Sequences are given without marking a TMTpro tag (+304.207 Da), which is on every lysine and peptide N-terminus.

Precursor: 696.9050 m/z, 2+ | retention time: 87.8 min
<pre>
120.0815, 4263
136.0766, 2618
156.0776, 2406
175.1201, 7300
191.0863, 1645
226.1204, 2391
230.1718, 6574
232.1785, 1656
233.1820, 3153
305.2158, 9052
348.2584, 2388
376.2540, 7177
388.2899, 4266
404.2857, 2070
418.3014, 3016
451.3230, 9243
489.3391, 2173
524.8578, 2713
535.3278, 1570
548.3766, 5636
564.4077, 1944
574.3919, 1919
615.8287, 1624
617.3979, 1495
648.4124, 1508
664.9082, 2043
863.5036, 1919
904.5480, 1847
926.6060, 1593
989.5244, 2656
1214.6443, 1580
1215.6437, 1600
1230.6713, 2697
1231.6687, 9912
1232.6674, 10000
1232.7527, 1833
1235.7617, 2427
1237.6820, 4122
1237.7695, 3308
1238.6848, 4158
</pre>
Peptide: VMLTNIQNR 90%
Mods: only the fixed ones | Theoretical neutral mass: 1391.7880 Da | Cleavages seen: 5 of 8 | Taxon: Mus musculus | Order not fixed by the main ion series: T4-N5, I6-N8
Ion assignments: {"tag ion": 305.2158, "y1": 175.1201, "y8": 989.5244, "b1": 404.2857, "b5": 863.5036, "b2": 535.3278, "b3": 648.4124}

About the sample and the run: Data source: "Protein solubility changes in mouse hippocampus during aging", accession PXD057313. Organism(s): Mus musculus. Experimental condition: run type: fraction series; material: hippocampus; fraction: 12. Digestion enzyme: trypsin. Fragmentation was carried out by HCD, with Orbitrap Exploris 480 as the instrument.